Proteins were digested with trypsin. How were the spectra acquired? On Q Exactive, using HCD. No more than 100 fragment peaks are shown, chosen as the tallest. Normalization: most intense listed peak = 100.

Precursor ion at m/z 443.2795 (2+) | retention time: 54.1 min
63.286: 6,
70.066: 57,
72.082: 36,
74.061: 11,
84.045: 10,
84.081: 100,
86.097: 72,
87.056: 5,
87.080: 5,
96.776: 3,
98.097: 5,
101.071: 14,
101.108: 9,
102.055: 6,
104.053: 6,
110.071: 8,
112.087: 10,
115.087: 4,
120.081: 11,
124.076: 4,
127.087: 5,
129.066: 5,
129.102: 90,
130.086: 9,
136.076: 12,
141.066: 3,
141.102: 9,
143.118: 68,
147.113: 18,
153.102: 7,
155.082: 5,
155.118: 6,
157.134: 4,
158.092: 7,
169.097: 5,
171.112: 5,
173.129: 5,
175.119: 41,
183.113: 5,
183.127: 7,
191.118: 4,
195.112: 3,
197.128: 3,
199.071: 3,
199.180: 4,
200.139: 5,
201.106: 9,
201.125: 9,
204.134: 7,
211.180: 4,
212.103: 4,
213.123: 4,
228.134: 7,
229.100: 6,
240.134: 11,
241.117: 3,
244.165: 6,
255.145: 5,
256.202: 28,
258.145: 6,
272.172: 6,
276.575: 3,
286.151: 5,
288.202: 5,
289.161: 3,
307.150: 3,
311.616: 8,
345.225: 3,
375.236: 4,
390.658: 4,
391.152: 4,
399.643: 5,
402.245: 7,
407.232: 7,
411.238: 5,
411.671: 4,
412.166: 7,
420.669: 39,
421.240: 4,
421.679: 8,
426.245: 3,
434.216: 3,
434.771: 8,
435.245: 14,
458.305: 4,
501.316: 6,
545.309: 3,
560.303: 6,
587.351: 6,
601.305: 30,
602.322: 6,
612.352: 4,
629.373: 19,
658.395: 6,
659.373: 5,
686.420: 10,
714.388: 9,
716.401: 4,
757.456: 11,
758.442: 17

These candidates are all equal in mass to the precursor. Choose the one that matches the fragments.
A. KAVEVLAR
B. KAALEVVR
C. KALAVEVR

A, sequence KAVEVLAR.

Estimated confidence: very strong
Peak assignments:
72.082	immonium V
84.045	immonium E-H2O
84.081	immonium K-NH3
86.097	immonium L/I
101.108	a1
102.055	immonium E
112.087	immonium R-NH3
158.092	y1-NH3
175.119	y1
183.113	b2-NH3
200.139	b2
434.771	precursor-NH3²⁺
458.305	y4
587.351	y5
686.420	y6
757.456	y7